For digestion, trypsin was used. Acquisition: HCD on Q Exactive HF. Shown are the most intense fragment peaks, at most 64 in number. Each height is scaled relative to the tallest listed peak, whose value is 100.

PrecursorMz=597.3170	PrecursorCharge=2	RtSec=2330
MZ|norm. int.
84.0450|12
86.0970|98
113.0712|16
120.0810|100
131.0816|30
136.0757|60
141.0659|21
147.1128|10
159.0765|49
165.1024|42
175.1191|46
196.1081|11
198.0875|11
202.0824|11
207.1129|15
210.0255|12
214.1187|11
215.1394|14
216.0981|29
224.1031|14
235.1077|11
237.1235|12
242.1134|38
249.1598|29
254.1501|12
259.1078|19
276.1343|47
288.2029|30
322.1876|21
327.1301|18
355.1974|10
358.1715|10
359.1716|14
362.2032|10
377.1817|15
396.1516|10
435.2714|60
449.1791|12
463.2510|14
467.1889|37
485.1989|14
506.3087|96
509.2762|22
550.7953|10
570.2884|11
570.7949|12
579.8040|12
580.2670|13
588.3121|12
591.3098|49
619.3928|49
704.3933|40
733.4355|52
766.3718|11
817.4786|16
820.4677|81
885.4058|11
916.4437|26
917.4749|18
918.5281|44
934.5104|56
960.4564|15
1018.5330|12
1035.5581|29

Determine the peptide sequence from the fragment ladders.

The precursor m/z of 597.3170 at charge 2+ translates to a neutral mass of 1192.619 Da.

y series, read from the C-terminus, starting from water plus a proton (19.018):
y1 175.1191: +156.1013 = R
y2 288.2029: +113.0838 = L/I
y3 435.2714: +147.0685 = F
y4 506.3087: +71.0373 = A
y5 619.3928: +113.0841 = L/I
y6 733.4355: +114.0427 = N
y7 820.4677: +87.0322 = S
y8 934.5104: +114.0427 = N
y9 1035.5581: +101.0477 = T
How far from the last y ion to MH+? 158.07 = a gap that fits A + S, or G + T (order open)

Partial sequence: <gap 158.07>TNSNLAFLR. L = Leu or Ile.

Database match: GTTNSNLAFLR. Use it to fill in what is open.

158.07 Da is GT, whose residues add up to 158.069.
The whole peptide comes to 1192.620 Da, against 1192.619 measured.

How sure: high
Annotation: 86.0970 (immonium L/I), 120.0810 (immonium F), 131.0816 (a2), 141.0659 (b2-H2O), 159.0765 (b2), 175.1191 (y1), 198.0875 (internal TN-H2O), 202.0824 (internal NS), 216.0981 (internal TN), 242.1134 (b3-H2O), 288.2029 (y2), 435.2714 (y3), 506.3087 (y4), 509.2762 (y9-H2O++), 588.3121 (p-H2O++), 619.3928 (y5), 733.4355 (y6), 820.4677 (y7), 934.5104 (y8), 1018.5330 (y9-NH3), 1035.5581 (y9)